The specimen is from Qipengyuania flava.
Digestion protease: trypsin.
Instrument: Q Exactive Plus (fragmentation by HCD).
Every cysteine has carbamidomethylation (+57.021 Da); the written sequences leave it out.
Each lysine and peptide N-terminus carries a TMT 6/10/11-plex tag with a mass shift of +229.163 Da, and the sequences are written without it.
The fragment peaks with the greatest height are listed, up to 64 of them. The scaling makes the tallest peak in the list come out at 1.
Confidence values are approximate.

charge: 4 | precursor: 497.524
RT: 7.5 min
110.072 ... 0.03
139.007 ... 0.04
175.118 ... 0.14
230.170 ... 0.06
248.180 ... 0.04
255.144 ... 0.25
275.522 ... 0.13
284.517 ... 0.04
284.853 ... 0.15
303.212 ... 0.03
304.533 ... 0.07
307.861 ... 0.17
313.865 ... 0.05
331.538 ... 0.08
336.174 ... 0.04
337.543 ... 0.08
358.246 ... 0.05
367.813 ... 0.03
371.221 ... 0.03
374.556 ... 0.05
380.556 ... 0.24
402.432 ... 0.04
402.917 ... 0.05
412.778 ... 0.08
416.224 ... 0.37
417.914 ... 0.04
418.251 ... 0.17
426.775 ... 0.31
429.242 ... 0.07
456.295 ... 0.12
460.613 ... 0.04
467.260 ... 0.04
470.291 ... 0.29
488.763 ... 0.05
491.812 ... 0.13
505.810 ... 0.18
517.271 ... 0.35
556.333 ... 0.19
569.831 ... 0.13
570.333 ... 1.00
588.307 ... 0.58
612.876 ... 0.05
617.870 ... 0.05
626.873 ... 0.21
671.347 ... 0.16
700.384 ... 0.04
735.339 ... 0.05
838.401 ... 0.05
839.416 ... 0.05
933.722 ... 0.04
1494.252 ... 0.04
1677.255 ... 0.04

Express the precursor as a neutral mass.
Take the m/z, subtract 1.00728, multiply what remains by 4, and you get 1986.067 Da.

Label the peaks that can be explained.
175.118 y(1)
416.224 y(4)
517.271 y(5)
588.307 y(6)
735.339 y(7)
358.246 b(3)++
426.775 b(4)++
284.853 b(4)+++
470.291 b(5)++
313.865 b(5)+++
505.810 b(6)++
337.543 b(6)+++
570.333 b(7)++
380.556 b(7)+++
626.873 b(8)++
418.251 b(8)+++
700.384 b(9)++
467.260 b(9)+++
255.144 y(2)-NH3
671.347 y(7)-CH4SO
617.870 b(8)-H2O++
110.072 immonium H
230.170 tag ion

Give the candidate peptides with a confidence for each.
KAGHSAELM(+15.99)ATGSPR
Probability correct: 99%

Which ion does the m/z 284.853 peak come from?
The ion b(4)+++ accounts for m/z 284.853: the first 4 residues (KAGH), charge 3+.

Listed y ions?
y1, y4, y5, y6 and y7.